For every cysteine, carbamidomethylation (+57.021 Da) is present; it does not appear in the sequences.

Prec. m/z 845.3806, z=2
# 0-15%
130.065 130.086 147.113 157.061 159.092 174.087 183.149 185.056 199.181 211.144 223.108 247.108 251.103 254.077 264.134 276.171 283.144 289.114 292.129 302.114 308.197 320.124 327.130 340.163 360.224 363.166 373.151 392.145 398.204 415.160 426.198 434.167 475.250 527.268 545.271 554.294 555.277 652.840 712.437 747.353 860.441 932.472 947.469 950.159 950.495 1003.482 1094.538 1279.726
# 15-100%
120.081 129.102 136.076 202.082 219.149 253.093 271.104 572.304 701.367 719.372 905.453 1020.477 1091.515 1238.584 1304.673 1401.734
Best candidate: NSSYFADWFPDNVK
Conf.: 99%
Modified residues: none
Elemental formula: C79H104N18O24
Calculated mass: 1688.7471 Da
Source protein: Tubulin beta 8B (TUBB8B, A6NNZ2)
Residues: 337-350
Measured neutral mass: 1688.747 Da
Order taken from the database: N1-S2, N12-V13
Peak annotations: {"imm F": 120.08, "y1-H2O+": 129.10, "y1-NH3+": 130.09, "imm Y": 136.08, "y1+": 147.11, "imm W": 159.09, "a2+": 174.09, "b2-NH3+": 185.06, "b2+": 202.08, "SY-CO internal": 223.11, "SY internal": 251.10, "b3-H2O+": 271.10, "b3+": 289.11, "DW internal": 302.11, "PDN internal": 327.13, "y3+": 360.22, "ADW internal": 373.15, "PDNV internal": 426.20, "b4-H2O+": 434.17, "y4+": 475.25, "y5-H2O+": 554.29, "y5-NH3+": 555.28, "y5+": 572.30, "y6-H2O+": 701.37, "y6+": 719.37, "y7+": 905.45, "y8+": 1020.48, "y9+": 1091.52, "y10+": 1238.58}

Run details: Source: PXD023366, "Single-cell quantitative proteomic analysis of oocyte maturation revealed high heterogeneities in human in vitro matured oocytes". The biological source of the sample is Homo sapiens. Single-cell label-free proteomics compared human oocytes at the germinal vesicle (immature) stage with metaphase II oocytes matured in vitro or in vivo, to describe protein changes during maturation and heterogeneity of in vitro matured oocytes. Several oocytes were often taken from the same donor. Recorded for this sample: material: oocyte (single cell); time: metaphase II; treatment: in vivo maturation. Proteolytic enzyme: trypsin. The mass spectrometer used was Q Exactive HF, with HCD as the fragmentation method.